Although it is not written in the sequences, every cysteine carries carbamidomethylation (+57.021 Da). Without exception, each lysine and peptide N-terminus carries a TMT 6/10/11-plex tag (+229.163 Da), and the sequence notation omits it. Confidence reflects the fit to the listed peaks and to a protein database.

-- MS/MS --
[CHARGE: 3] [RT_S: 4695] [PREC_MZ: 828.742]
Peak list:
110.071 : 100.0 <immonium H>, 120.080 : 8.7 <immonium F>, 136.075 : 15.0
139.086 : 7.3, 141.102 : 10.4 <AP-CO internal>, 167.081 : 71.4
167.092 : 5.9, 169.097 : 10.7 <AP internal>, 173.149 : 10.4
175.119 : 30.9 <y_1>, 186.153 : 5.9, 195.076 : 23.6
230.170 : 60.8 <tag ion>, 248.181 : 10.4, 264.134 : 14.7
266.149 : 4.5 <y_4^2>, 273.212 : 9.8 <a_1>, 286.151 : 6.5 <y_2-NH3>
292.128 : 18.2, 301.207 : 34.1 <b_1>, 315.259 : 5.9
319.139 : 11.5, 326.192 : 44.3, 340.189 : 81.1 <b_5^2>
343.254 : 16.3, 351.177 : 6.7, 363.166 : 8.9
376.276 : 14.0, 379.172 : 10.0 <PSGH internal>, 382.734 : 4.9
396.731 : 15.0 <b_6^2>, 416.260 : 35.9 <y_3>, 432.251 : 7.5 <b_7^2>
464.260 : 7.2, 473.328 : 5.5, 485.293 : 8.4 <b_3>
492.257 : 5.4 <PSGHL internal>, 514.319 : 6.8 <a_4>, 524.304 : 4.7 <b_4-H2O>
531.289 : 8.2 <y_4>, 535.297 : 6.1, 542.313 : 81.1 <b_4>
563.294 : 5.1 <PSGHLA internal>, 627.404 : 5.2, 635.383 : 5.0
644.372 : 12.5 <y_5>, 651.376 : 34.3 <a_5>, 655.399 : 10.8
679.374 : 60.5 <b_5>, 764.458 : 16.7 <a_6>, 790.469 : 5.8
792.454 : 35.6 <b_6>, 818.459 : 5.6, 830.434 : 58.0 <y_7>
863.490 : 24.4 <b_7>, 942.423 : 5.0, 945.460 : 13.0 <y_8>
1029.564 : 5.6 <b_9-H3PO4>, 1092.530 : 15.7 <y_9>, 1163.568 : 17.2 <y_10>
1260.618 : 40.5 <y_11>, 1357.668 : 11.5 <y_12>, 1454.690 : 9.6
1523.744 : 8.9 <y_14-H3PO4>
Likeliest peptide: APSGHLAPS(ph)PPAFDGELDLQR - 99%
PTMs: phosphorylation on S9 | Chemical formula: C104[13C]4H168N28[15N]O36P | Intensity explained: 71% | Bonds covered: 16 of 20 | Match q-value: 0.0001 | Taxon: Homo sapiens | Neutral mass: 2483.204 Da

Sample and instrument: The specimen is from Homo sapiens. The sample: material: biliary tract cancer cells; strain: KKU-100; time: 15 min; extract: Fe(III)-IMAC phosphopeptide enrichment. The protease used was trypsin. Acquisition instrument: Q Exactive.